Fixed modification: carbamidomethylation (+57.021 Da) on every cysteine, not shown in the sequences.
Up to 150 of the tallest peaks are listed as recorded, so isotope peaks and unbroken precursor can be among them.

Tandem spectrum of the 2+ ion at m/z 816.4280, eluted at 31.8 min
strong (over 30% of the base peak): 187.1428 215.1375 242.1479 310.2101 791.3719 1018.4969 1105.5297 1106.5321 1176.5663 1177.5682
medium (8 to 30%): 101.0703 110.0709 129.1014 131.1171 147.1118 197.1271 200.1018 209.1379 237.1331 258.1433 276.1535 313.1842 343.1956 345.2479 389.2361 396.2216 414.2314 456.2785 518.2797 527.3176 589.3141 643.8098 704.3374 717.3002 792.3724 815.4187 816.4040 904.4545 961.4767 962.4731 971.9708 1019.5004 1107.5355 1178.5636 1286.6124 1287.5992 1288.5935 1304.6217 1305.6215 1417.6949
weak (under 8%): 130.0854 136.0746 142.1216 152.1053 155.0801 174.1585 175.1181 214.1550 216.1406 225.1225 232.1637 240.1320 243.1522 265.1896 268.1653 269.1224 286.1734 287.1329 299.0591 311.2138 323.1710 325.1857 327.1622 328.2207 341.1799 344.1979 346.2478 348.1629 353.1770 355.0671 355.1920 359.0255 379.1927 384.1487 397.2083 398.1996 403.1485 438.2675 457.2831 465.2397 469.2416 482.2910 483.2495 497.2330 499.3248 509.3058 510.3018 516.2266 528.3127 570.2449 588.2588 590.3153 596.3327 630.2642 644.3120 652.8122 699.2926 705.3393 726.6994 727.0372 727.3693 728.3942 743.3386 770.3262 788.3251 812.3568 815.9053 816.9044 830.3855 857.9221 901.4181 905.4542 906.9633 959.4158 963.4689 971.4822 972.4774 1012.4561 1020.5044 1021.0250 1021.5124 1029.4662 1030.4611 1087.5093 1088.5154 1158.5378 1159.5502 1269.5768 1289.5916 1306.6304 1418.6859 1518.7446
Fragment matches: 101.07 imm. Q; 129.10 y1-H2O; 130.09 y1-NH3; 147.11 y1; 187.14 a2; 197.13 b2-H2O; 200.10 QA internal; 214.16 IQ-CO internal; 215.14 b2; 216.14 b2+i; 242.15 IQ internal; 243.15 IQ internal+i; 258.14 y2-H2O; 269.12 QAS-H2O internal; 276.15 y2; 287.13 QAS internal; 310.21 b3-H2O; 311.21 b3-H2O+i; 313.18 IQA internal; 325.19 TIQ-H2O internal; 328.22 b3; 343.20 TIQ internal; 344.20 TIQ internal+i; 389.24 y3; 414.23 TIQA internal; 438.27 b4-H2O; 456.28 b4; 457.28 b4+i; 509.31 b5-H2O; 518.28 y4; 527.32 b5; 589.31 y5; 590.32 y5+i; 596.33 b6-H2O; 643.81 y13-H2O^2; 644.31 y13-H2O^2+i; 652.81 y13^2; 704.34 y6; 705.34 y6+i; 728.39 b8; 791.37 y7; 792.37 y7+i; 904.45 y8; 905.45 y8+i; 961.48 y9; 962.47 y9+i; 963.47 y9+2i; 1018.50 y10; 1019.50 y10+i; 1020.50 y10+2i; 1021.51 y10+3i; 1087.51 y11-H2O; 1088.52 y11-H2O+i; 1105.53 y11; 1106.53 y11+i; 1107.54 y11+2i; 1176.57 y12; 1177.57 y12+i; 1178.56 y12+2i; 1286.61 y13-H2O; 1287.60 y13-NH3; 1288.59 y13-NH3+i; 1289.59 y13-NH3+2i; 1304.62 y13; 1305.62 y13+i; 1306.63 y13+2i; 1417.69 y14; 1518.74 y15
Best hit: ITIQASGGLSDAEIEK (prob. 99%)
Molecular formula: C69H118N18O27; Precursor mass error: +0.0 ppm; Bond coverage: 15 of 15; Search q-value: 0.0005; From protein: Chaperone protein DnaK (dnaK, O34241); Location: 498-513; Taxon: Vibrio cholerae; Measured neutral mass: 1630.841 Da; Stretches of unproven order: none

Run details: Taxon: Vibrio cholerae O1 biovar El Tor str. N16961. Conditions of this sample: material: cell lysate immunoprecipitate; genotype: wild type with SPA-tagged vcdP over-expression plasmid; treatment: anti-FLAG pull-down; medium: LB; time: mid-log phase. Digestion protease: trypsin. Setup: Q Exactive Plus, HCD.